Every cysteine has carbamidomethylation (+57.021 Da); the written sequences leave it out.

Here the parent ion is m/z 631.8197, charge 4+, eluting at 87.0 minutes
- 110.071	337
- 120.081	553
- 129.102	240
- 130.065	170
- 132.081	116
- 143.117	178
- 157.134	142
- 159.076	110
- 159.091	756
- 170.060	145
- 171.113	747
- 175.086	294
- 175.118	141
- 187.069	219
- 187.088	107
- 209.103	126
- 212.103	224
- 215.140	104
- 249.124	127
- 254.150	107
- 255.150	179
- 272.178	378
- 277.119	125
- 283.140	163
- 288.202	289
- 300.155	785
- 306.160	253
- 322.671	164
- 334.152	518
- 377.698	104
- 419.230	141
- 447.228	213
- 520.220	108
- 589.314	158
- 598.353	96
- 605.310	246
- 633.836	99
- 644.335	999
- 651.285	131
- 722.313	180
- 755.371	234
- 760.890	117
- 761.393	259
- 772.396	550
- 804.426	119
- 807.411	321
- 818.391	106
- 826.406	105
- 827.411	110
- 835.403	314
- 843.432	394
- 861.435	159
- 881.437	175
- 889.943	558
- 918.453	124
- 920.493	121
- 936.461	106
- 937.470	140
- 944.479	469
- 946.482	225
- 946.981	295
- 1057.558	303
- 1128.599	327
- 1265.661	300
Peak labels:
175.12: y1
288.20: y2
644.34: y6
322.67: y6²⁺
772.40: y7
843.43: y8
944.48: y9
1057.56: y10
1128.60: y11
1265.66: y12
861.44: y16²⁺
889.94: y17²⁺
946.48: y18²⁺
171.11: b2
300.16: b3
447.23: b4
755.37: y7-NH3
377.70: y7-H2O²⁺
826.41: y8-NH3
881.44: y17-NH3²⁺
937.47: y18-H2O²⁺
143.12: a2
419.23: a4
209.10: HA internal
215.14: LT internal
249.12: EF-CO internal
277.12: EF internal
520.22: GEFW internal
110.07: imm(H)
120.08: imm(F)
159.09: imm(W)
827.41: y8-NH3 iso1
946.98: y18²⁺ iso1
Best match: LGEFWLGNDNIHALTAQGT(-h2o)SELR
Confidence: 0.40
Could also be: LGEFWLGNDNIHALTAQGTS(-h2o)ELR - 0.25; LGEFWLGNDNIHALTAQGTSE(-h2o)LR - 0.20
Protein: Ficolin-2 (FCN2, Q15485)
Organism: Homo sapiens

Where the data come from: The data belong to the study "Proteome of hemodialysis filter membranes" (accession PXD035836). Species of origin: Homo sapiens. Recorded for this sample: material: hemodialysis membrane eluate; clinical group: end stage renal disease; treatment: hemodialysis; extract: chaotropic buffer elution; time: day 9; method: Orbitrap Exploris 480 with FAIMS. Digestion of the proteins employed trypsin. Fragment ions were generated by HCD.